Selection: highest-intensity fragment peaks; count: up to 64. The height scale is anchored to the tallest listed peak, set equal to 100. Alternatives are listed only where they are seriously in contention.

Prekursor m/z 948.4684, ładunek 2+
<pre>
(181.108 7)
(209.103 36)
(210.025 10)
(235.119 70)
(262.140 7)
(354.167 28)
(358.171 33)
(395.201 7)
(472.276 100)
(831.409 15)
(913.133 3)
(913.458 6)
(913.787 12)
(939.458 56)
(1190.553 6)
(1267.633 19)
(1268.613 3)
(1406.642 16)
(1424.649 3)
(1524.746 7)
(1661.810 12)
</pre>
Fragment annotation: y2 +DK = 262.140, y4 +PL = 472.276, y11 = 1267.633, y14 +SAV = 1524.746, y15 +H = 1661.810, y15++ = 831.409, b2 +HP = 235.119, b13 = 1424.649, b3-H2O = 354.167, b13-H2O = 1406.642, prec-H2O++ = 939.458, int HSAV = 395.201
Proposed peptides:
1. HPHSAVPDGYYTVPLDK (confidence 0.90)
Formula: C87H126N22O26 | Share of listed intensity explained: 75% | Bond coverage: 5 of 16 | Observed mass: 1894.922 Da

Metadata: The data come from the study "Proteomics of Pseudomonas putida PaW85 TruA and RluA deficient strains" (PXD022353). The sample was prepared from Pseudomonas putida KT2440. Experimental condition: strain: PaW85 (KT2440 isogenic); material: whole cells; genotype: wild type; medium: M9 glucose + casamino acids; time: mid-log phase. Cleavage enzyme: trypsin. MS used: LTQ Orbitrap XL.